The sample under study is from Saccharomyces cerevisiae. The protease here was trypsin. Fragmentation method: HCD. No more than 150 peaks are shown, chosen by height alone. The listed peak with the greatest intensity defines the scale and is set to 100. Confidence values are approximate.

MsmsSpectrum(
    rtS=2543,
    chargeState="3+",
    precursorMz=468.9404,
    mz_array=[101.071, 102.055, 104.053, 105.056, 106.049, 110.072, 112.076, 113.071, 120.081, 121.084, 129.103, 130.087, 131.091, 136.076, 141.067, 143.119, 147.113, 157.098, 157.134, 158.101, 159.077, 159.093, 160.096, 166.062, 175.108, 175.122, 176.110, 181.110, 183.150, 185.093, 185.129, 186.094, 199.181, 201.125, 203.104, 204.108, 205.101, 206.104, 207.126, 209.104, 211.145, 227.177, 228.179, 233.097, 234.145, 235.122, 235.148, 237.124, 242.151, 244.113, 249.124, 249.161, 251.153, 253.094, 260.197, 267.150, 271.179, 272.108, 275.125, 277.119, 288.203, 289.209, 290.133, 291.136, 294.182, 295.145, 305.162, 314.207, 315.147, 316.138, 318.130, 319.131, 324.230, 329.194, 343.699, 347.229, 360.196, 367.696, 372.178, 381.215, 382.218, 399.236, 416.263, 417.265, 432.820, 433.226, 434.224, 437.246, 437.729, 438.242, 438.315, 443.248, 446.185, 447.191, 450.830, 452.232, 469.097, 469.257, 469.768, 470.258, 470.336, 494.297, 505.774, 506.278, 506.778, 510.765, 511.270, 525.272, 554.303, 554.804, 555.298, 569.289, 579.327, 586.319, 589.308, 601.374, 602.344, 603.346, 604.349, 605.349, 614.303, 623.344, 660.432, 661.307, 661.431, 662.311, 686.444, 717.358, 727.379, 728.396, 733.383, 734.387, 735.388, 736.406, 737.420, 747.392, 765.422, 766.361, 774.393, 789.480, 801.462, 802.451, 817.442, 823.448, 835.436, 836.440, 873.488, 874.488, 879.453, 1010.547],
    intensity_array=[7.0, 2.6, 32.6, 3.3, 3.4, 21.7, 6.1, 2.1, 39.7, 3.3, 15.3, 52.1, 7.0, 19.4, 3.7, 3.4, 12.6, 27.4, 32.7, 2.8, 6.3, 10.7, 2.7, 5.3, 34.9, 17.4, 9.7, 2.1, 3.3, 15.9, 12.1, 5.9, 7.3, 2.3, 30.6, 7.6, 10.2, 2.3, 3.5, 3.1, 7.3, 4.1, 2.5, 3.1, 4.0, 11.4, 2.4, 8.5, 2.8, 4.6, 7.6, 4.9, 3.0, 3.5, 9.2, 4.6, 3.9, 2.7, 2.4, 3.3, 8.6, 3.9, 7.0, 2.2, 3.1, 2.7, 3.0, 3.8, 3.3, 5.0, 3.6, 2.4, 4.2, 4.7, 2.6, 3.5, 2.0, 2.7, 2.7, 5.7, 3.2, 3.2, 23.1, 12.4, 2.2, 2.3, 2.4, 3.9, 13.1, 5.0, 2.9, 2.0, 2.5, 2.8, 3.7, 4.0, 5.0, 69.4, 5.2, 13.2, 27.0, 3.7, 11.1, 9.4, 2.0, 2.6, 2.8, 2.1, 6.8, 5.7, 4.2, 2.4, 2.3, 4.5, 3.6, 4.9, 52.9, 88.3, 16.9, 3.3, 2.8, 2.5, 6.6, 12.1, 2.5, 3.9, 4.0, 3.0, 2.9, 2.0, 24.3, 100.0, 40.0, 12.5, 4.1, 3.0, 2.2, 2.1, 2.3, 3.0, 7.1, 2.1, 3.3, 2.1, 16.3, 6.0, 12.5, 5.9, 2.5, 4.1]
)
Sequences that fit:
1) AILPHHLEISFK - 95%
Calculated monoisotopic mass: 1403.7925 Da; Error: +4.9 ppm; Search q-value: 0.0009; Protein match: Small ribosomal subunit protein uS4m (NAM9, P27929); Measured neutral mass: 1403.799 Da; Peptide ends: one end was not made by the enzyme; Residues whose order the peaks leave open: A1-I2, H6-L7
Ions assigned: 102.055 Imm-E | 110.072 Imm-H | 120.081 Imm-F | 121.084 Imm-F isotope | 129.103 y1-H2O | 130.087 y1-NH3 | 131.091 y1-NH3 isotope | 147.113 y1 | 157.134 a2 | 185.129 b2 | 294.182 y2 | 324.230 int(ILP) | 372.178 int(PHH) | 381.215 y3 | 382.218 y3 isotope | 437.246 y7^2 | 443.248 int(LEIS) | 494.297 y4 | 505.774 y8^2 | 506.278 y8^2 isotope | 506.778 y8^2 2nd isotope | 554.303 y9^2 | 554.804 y9^2 isotope | 614.303 int(PHHLE) | 623.344 y5 | 873.488 y7 | 874.488 y7 isotope | 1010.547 y8